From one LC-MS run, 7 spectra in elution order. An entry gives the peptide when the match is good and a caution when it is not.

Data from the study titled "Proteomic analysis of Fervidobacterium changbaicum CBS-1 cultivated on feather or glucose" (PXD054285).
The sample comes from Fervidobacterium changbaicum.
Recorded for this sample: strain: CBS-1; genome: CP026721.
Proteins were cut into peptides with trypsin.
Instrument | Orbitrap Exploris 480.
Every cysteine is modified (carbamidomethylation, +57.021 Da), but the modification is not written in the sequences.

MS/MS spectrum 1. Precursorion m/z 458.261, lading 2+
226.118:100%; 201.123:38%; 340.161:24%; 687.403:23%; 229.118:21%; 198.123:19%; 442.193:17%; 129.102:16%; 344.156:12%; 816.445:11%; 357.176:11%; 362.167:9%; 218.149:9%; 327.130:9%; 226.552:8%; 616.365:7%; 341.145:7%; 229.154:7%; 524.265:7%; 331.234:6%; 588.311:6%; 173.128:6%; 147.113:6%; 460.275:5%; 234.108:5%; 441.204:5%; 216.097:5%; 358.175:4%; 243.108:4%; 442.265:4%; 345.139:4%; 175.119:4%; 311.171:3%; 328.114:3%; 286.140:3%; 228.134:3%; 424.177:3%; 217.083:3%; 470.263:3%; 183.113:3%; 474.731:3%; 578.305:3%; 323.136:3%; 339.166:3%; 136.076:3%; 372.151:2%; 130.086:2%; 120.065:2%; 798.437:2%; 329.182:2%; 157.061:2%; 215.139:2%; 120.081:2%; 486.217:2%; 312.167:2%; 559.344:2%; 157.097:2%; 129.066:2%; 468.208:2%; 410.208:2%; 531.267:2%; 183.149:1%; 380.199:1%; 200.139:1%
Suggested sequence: VEAGVEIAK
Est. probability: 99%
PTMs: none
Molecular formula: C40H70N10O14
Protein match: DUF3798 domain-containing protein (CBS1_05965, A0ABX5QSL4)
Species: Fervidobacterium changbaicum
Specificity: one end was not made by the enzyme
Fragment assignments: {"y1-H2O+": 129.102, "y1-NH3+": 130.086, "y1+": 147.113, "y2-H2O+": 200.139, "a2+": 201.123, "y2+": 218.149, "internal AGV": 228.134, "b2+": 229.118, "internal GVE": 286.140, "a4+": 329.182, "y3+": 331.234, "b4-H2O+": 339.166, "b4+": 357.176, "y4-H2O+": 442.265, "y4+": 460.275, "y5+": 559.344, "y6+": 616.365, "y7+": 687.403, "y8-H2O+": 798.437, "y8+": 816.445}

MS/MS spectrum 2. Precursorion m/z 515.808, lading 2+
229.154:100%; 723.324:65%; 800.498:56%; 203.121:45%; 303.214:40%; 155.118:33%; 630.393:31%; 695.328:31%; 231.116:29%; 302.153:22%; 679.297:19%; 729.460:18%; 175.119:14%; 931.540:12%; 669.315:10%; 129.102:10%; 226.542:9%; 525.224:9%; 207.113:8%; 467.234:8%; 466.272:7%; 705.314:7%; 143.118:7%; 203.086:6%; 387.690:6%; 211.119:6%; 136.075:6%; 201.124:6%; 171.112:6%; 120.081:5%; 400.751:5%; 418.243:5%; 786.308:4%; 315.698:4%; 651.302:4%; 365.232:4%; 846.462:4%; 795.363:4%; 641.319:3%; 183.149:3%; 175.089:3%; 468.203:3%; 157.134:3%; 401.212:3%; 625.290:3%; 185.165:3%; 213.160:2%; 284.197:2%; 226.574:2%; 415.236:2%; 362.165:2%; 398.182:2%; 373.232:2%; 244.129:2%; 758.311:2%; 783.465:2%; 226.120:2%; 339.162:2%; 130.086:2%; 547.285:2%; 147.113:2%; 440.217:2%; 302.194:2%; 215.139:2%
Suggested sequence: VMAVLVDKR
Est. probability: 99%
PTMs: none
Molecular formula: C45H83N13O12S
Protein match: Iron-only hydrogenase system regulator (CBS1_09575, A0ABX5QU34)
Species: Fervidobacterium changbaicum
Specificity: one end was not made by the enzyme
Fragment assignments: {"internal AV-CO": 143.118, "internal AV": 171.112, "internal MA-CO": 175.089, "y1+": 175.119, "internal VL-CO": 185.165, "internal MA": 203.086, "a2+": 203.121, "internal VL": 213.160, "b2+": 231.116, "internal DK": 244.129, "internal AVL": 284.197, "b3+": 302.153, "y2+": 303.214, "y5++": 315.698, "y6++": 365.232, "y7++": 400.751, "y3-NH3+": 401.212, "internal MAVL": 415.236, "y3+": 418.243, "y8++": 466.272, "y5+": 630.393, "y6+": 729.460, "y7-NH3+": 783.465, "y7+": 800.498, "y8+": 931.540}

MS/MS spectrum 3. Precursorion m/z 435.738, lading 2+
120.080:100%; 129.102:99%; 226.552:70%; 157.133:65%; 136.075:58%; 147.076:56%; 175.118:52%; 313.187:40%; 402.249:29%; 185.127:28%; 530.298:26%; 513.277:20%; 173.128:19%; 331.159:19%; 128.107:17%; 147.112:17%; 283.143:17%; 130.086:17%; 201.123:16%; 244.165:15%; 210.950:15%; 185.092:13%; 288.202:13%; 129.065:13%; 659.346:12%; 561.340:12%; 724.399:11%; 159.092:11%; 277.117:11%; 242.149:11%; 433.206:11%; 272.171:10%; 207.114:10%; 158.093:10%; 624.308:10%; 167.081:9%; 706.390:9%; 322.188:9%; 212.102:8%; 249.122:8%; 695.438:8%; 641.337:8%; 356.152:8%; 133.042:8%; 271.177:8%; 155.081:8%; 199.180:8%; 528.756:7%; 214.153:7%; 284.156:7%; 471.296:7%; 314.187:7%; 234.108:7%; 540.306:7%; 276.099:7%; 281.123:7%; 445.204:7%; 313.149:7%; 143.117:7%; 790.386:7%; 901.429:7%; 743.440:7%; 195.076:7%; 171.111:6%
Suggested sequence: AIQIGGPSGA
Est. probability: 99%
PTMs: none
Molecular formula: C37H63N11O13
Protein match: 4Fe-4S dicluster domain-containing protein (CBS1_01715, A0ABX5QUE9)
Species: Fervidobacterium changbaicum
Specificity: one end was not made by the enzyme
Fragment assignments: {"y2-H2O+": 129.065, "y2+": 147.076, "a2+": 157.133, "b2+": 185.127, "internal GGP": 212.102, "y3+": 234.108, "y4-H2O+": 313.149, "b3+": 313.187, "y4+": 331.159, "y6+": 445.204, "b6+": 540.306, "b8-H2O+": 706.390, "b8+": 724.399}

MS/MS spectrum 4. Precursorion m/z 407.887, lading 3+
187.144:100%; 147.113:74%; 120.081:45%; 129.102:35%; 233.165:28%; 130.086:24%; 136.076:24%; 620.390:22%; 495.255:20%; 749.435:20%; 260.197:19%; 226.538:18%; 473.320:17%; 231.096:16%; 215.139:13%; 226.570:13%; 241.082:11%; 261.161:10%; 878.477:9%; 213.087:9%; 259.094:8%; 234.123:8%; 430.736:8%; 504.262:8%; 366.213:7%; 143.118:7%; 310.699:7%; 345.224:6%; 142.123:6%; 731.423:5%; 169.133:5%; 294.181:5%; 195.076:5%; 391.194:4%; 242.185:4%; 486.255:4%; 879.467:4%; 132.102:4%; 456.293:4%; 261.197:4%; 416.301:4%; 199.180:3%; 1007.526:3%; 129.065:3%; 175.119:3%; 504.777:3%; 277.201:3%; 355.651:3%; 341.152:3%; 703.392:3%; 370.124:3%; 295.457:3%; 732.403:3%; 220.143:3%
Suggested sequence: TIEEEFGRLK
Est. probability: 99%
PTMs: none
Molecular formula: C54H88N14O18
Protein match: Ornithine carbamoyltransferase (argF, A0ABX5QQI8)
Species: Fervidobacterium changbaicum
Specificity: one end was not made by the enzyme
Fragment assignments: {"imm. F": 120.081, "y1-H2O+": 129.102, "y1-NH3+": 130.086, "y1+": 147.113, "a2+": 187.144, "b2+": 215.139, "internal EE-CO": 231.096, "internal EE-H2O": 241.082, "y2-H2O+": 242.185, "internal EE": 259.094, "y2+": 260.197, "y5++": 310.699, "y6-H2O++": 366.213, "y3+": 416.301, "y7-H2O++": 430.736, "y4-NH3+": 456.293, "y4+": 473.320, "y8-H2O++": 495.255, "y8++": 504.262, "y5+": 620.390, "y6-H2O+": 731.423, "y6-NH3+": 732.403, "y6+": 749.435, "y7+": 878.477, "y8+": 1007.526}

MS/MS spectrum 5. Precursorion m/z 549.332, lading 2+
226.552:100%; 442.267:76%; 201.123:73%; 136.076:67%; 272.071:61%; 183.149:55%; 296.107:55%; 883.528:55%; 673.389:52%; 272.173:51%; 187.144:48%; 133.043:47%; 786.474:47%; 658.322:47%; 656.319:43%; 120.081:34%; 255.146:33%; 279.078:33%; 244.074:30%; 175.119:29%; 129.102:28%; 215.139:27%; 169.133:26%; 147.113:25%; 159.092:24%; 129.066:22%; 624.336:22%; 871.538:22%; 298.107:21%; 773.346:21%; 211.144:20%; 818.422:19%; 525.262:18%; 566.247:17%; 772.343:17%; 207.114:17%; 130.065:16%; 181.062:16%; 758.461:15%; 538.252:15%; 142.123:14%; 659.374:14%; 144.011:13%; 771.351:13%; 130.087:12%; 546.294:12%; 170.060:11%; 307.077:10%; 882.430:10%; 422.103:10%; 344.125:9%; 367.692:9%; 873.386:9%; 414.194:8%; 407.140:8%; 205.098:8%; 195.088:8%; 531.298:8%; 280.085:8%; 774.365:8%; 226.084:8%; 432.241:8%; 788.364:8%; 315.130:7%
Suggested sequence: ITPLGEQVIK
Est. probability: 75%
Fragment assignments: {"y1-H2O+": 129.102, "y1-NH3+": 130.087, "y1+": 147.113, "a2+": 187.144, "b2+": 215.139, "internal GEQ": 315.130, "y8++": 442.267, "internal PLGEQV": 624.336, "y6+": 673.389, "y7+": 786.474, "y8+": 883.528}

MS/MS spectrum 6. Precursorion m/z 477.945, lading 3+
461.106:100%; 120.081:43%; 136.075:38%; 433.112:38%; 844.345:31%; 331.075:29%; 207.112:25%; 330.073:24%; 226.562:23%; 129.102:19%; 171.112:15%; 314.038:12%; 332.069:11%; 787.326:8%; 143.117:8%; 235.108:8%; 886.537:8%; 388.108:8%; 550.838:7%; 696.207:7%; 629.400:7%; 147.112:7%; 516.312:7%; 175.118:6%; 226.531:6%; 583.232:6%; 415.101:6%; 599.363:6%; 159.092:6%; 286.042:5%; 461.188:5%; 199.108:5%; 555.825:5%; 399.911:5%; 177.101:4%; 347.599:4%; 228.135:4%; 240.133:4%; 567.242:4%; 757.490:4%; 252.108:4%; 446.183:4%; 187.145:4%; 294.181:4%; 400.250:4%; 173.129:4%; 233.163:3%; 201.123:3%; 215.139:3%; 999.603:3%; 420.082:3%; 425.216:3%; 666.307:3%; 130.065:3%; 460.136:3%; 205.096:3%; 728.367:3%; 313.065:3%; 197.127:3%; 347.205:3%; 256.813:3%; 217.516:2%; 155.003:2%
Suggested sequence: YAPTIEKIEVLR
Est. probability: 98%
PTMs: none
Molecular formula: C66H110N16O19
Protein match: Large ribosomal subunit protein bL19 (rplS, A0ABX5QQ67)
Species: Fervidobacterium changbaicum
Specificity: one end was not made by the enzyme
Fragment assignments: {"imm. Y": 136.075, "y1+": 175.118, "a2+": 207.112, "b2+": 235.108, "y10+++": 399.911, "y4+": 516.312, "y9++": 550.838, "y10++": 599.363, "y5+": 629.400, "y6+": 757.490, "y7+": 886.537, "y8+": 999.603}

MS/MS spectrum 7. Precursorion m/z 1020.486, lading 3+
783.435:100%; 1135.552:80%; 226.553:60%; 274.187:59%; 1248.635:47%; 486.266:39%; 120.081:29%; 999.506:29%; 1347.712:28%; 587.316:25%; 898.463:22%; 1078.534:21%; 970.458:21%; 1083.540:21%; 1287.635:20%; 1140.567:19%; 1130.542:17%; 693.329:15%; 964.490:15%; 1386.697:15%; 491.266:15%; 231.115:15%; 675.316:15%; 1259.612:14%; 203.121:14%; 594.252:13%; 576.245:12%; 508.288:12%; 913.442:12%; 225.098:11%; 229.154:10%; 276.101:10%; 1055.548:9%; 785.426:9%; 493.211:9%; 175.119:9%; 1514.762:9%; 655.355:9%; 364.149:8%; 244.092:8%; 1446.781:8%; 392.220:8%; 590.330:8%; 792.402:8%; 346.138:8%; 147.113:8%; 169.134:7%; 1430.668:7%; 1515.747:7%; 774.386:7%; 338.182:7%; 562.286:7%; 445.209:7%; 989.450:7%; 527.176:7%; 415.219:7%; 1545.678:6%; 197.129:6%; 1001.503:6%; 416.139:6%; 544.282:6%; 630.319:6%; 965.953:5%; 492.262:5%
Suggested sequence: SHIGLFEEGIGFVQDGNEMTDPVTPDVR
Est. probability: 99%
PTMs: none
Molecular formula: C133H203N35O46S
Protein match: Amidohydrolase (CBS1_09760, A0ABX5QU55)
Species: Fervidobacterium changbaicum
Specificity: one end was not made by the enzyme
Fragment assignments: {"imm. F": 120.081, "internal PV-CO": 169.134, "y1+": 175.119, "internal PV": 197.129, "b2+": 225.098, "internal QD": 244.092, "y2+": 274.187, "b3+": 338.182, "y7++": 392.220, "internal DGNE": 416.139, "y4+": 486.266, "b5+": 508.288, "y5+": 587.316, "b6+": 655.355, "y7+": 783.435, "y8+": 898.463, "b8+": 913.442, "b9+": 970.458, "y9+": 999.506, "a10+": 1055.548, "b10+": 1083.540, "y10+": 1130.542, "b11+": 1140.567, "b12+": 1287.635, "b13+": 1386.697, "y13+": 1430.668, "b14+": 1514.762, "y14+": 1545.678}